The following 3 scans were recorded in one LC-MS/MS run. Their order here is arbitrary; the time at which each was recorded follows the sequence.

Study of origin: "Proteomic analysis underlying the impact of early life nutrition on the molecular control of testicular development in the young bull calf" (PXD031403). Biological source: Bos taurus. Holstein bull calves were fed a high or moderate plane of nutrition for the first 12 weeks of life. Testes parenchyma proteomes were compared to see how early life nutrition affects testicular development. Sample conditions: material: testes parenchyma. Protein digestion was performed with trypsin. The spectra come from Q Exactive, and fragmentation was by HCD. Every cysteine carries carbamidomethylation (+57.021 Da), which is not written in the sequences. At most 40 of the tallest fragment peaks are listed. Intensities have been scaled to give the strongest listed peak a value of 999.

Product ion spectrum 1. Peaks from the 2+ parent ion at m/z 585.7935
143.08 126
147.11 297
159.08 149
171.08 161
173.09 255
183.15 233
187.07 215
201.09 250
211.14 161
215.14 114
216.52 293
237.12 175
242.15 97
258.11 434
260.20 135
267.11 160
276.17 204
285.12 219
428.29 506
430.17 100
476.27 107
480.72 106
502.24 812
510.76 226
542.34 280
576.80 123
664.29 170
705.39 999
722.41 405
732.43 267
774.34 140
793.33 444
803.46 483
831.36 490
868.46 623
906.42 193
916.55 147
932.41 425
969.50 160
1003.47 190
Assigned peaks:
* 147.11 = y1
* 260.20 = y2
* 428.29 = y4
* 542.34 = y5
* 705.39 = y6
* 868.46 = y7
* 969.50 = y8
* 285.12 = b4-H2O
Peptide: GGSTYYNPALK [firm]
tR = 37.9 min

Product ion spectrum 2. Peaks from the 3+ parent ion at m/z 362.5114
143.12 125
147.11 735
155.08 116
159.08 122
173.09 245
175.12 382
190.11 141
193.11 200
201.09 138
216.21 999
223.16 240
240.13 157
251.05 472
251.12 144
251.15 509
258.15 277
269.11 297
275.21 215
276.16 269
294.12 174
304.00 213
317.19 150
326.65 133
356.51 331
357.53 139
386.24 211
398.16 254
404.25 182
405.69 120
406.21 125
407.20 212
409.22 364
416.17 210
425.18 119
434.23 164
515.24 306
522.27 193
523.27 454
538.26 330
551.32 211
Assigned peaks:
* 147.11 = y1
* 276.16 = y2
* 434.23 = y4
* 409.22 = y7++
* 269.11 = b2
* 416.17 = b3
* 515.24 = b4
* 326.65 = b5++
* 405.69 = b7++
* 258.15 = y2-H2O
* 398.16 = b3-H2O
* 356.51 = precursor-H2O+++
* 425.18 = int(HTGE)
Peptide: HMFVHTGEK [firm]
tR = 20.0 min

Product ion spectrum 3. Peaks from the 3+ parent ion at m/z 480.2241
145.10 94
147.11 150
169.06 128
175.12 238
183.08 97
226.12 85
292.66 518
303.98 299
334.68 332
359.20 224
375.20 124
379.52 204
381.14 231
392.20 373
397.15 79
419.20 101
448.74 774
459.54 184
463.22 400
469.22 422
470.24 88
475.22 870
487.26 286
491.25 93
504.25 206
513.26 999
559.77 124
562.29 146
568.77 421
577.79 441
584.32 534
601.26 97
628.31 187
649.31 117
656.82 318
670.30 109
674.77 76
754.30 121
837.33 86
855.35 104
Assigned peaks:
* 175.12 = y1
* 359.20 = y3
* 487.26 = y4
* 584.32 = y5
* 292.66 = y5++
* 670.30 = y12++
* 754.30 = b7
* 855.35 = b8
* 470.24 = y4-NH3
* 463.22 = y8-H2O++
* 837.33 = b8-H2O
* 397.15 = int(N[Deamidated]GHS)
Peptide: VN[Deamidated]GHSEETPQSPR [good]
tR = 17.4 min